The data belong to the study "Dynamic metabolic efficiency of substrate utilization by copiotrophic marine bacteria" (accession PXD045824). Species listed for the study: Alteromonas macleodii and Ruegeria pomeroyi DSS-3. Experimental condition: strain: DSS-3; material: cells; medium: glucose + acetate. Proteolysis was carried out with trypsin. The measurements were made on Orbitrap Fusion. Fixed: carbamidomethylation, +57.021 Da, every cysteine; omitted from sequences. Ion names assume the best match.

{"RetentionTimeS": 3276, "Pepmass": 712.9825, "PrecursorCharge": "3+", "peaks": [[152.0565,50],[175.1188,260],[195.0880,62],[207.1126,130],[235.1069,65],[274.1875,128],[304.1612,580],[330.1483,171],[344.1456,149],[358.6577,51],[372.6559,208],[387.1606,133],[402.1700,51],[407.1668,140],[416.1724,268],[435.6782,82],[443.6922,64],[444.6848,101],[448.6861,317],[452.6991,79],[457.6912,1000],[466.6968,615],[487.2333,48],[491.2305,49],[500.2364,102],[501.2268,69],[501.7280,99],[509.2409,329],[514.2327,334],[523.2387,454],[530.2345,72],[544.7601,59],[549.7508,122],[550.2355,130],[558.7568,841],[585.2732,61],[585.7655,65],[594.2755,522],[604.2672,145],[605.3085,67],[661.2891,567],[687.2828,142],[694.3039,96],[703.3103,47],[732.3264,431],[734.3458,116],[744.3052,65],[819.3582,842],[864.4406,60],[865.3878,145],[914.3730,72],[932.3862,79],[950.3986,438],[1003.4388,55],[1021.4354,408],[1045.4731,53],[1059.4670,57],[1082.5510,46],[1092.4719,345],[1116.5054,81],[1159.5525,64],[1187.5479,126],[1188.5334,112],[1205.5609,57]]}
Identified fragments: 175.1188: y1, 304.1612: y2, 604.2672: y5, 661.2891: y6, 732.3264: y7, 819.3582: y8, 950.3986: y9, 1021.4354: y10, 1092.4719: y11, 1205.5609: y12, 387.1606: b3, 687.2828: b5, 344.1456: b5^2, 744.3052: b6, 372.6559: b6^2, 416.1724: b7^2, 932.3862: b8, 466.6968: b8^2, 1045.4731: b9, 523.2387: b9^2, 1116.5054: b10, 558.7568: b10^2, 1187.5479: b11, 594.2755: b11^2, 703.3103: b13^2, 1188.5334: y12-17, 407.1668: b7-18^2, 914.3730: b8-18, 457.6912: b8-18^2, 514.2327: b9-18^2, 549.7508: b10-18^2, 585.2732: b11-18^2, 585.7655: b11-17^2, 694.3039: b13-18^2, 1159.5525: a11, 195.0880: internal HG
Matches:
  DRDYHGSTLAAMSAGGQDER (0.99)
Molecular formula: C85H133N29O34S | Precursor error: -1.6 ppm | Bonds covered: 14 of 19 | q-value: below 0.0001 | Organism: Ruegeria pomeroyi | Precursor neutral mass: 2135.926 Da | Residues the ladder does not order: D1-D3, Y4-H5, G16-D18